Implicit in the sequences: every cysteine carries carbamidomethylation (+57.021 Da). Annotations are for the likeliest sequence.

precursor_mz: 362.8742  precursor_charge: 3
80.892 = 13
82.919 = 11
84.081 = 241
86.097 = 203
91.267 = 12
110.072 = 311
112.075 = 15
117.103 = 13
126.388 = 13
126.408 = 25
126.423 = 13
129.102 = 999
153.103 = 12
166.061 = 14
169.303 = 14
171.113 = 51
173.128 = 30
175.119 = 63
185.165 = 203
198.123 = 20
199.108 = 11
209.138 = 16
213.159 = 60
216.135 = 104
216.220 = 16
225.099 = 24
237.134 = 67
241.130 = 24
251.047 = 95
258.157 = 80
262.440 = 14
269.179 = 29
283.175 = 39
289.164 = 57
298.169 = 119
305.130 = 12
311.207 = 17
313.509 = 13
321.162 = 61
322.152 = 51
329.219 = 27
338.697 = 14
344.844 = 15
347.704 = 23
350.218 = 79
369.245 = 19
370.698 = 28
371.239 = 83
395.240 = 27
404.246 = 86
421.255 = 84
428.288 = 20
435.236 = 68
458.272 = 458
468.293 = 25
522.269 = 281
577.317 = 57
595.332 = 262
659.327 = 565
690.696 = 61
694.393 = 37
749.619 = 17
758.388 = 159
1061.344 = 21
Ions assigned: 659.33 = y5, 458.27 = y4-CH4SO, 110.07 = imm H, 522.27 = y4, 595.33 = y5-CH4SO, 84.08 = imm K-NH3, 86.10 = imm L/I, 758.39 = y6, 216.14 = b2, 371.24 = y3-CH4SO, 258.16 = y2-CH4SO, 350.22 = int IVH, 435.24 = y3, 175.12 = y1, 321.16 = y5-H2O(2+), 322.15 = y2, 283.18 = b5(2+), 694.39 = y6-CH4SO, 370.70 = y6-H2O(2+), 329.22 = b3, 198.12 = b2-H2O, 428.29 = b4, 311.21 = b3-H2O, 305.13 = y2-NH3, 199.11 = b2-NH3
Candidate peptides:
1. SKIVHSIM(+15.99)R - 98%
Modifications: oxidation on M8
Molecular formula: C46H83N15O13S
Monoisotopic mass: 1085.6015 Da
Bonds covered: 7 of 8
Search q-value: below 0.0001
Source protein: Eukaryotic translation initiation factor 2 subunit alpha (SMACR_00938, A0A8S8ZPQ3)
Organism: Sordaria macrospora
Precursor neutral mass: 1085.601 Da

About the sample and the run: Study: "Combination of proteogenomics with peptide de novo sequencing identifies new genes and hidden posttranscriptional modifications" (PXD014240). The sample was taken from Sordaria macrospora. The sample: strain: R19027 (wild type); genotype: wild type; genome: PRJNA391581; material: mycelium; time: 7 days; medium: BMM liquid medium; method: trypsin digestion, pH 8. Digestion: trypsin.